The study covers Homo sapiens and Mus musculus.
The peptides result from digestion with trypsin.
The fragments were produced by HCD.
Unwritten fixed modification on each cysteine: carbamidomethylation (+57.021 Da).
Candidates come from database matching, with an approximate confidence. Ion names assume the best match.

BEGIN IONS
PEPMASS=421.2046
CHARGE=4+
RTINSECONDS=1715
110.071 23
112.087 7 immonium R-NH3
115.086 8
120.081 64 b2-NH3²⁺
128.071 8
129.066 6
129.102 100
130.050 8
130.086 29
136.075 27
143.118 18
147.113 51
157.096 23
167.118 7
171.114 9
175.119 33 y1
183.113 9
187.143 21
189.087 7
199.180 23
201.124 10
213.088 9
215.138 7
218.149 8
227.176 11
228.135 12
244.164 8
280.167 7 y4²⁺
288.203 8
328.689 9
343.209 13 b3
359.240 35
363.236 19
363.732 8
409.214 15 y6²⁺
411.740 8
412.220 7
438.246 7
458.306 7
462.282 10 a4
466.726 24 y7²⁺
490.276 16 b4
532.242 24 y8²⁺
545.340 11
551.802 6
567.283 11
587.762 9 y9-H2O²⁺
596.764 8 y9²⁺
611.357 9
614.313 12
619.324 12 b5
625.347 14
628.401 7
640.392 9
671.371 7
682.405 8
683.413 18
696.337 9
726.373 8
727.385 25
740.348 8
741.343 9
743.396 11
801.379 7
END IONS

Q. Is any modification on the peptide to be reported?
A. Negative.

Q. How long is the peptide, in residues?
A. The peptide has 13 residues.

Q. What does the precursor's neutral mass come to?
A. 1680.789 Da, i.e. (m/z − 1.00728) × 4.

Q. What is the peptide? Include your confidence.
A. RVSFEMDEEERVR
How sure: 0.99

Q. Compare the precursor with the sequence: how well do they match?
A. Calculated m/z: 421.2045; error: +0.2 ppm.

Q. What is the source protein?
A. MICOS complex subunit Mic25 (Chchd6, Q91VN4, Mus musculus), residues 11 to 23.